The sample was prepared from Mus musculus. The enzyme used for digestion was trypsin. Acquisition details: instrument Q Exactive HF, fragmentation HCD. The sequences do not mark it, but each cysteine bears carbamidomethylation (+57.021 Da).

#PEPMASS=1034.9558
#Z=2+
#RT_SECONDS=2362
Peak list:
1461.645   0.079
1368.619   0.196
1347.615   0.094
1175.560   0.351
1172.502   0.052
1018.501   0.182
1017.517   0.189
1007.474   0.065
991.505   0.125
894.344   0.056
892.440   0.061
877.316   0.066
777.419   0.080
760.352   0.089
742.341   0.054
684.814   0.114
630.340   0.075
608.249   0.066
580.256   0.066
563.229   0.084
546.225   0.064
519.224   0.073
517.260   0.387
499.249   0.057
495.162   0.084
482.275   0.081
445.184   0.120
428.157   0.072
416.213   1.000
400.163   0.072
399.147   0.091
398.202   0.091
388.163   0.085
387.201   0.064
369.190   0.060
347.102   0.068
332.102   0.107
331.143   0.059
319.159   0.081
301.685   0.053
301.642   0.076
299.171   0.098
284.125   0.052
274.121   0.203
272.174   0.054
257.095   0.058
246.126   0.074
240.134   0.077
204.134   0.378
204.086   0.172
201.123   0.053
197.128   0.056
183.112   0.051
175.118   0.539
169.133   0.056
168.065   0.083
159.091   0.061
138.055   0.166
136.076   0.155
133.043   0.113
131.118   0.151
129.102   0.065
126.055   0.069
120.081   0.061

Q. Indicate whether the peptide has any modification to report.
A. No modification to report.

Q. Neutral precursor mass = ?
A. Result 2067.897 Da; calc: (m/z − 1.00728) × 2.

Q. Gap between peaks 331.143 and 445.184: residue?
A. Observed difference: 114.041. Matching residue: asparagine (N). Residue mass: 114.043.

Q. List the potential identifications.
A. LCGNYNGDPADDFLTPDGK [very high, 99%]

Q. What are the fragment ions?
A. 120.081: immonium F; 129.102: y1-H2O; 133.043: immonium C(cam); 136.076: immonium Y; 204.134: y2; 246.126: a2; 274.121: b2; 284.125: internal DPA; 319.159: y3; 331.143: b3; 332.102: internal CGN; 398.202: y4-H2O; 399.147: internal DPAD; 416.213: y4; 428.157: b4-NH3; 445.184: b4; 495.162: internal CGNY; 499.249: y5-H2O; 517.260: y5; 580.256: a5; 608.249: b5; 630.340: y6; 777.419: y7; 877.316: b8-NH3; 892.440: y8; 894.344: b8; 1007.474: y9; 1175.560: y11; 1347.615: y13; 1461.645: y14

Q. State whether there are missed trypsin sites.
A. No, none.

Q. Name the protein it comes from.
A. Mucin-2 (Fcgbpl1, E9PVG8), residues 194 to 212.

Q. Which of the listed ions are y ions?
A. y2, y3, y4, y5, y6, y7, y8, y9, y11, y13 and y14.

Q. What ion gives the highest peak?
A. The peak at m/z 416.213 is the ion y4, which here means the last 4 residues (PDGK), charge 1+.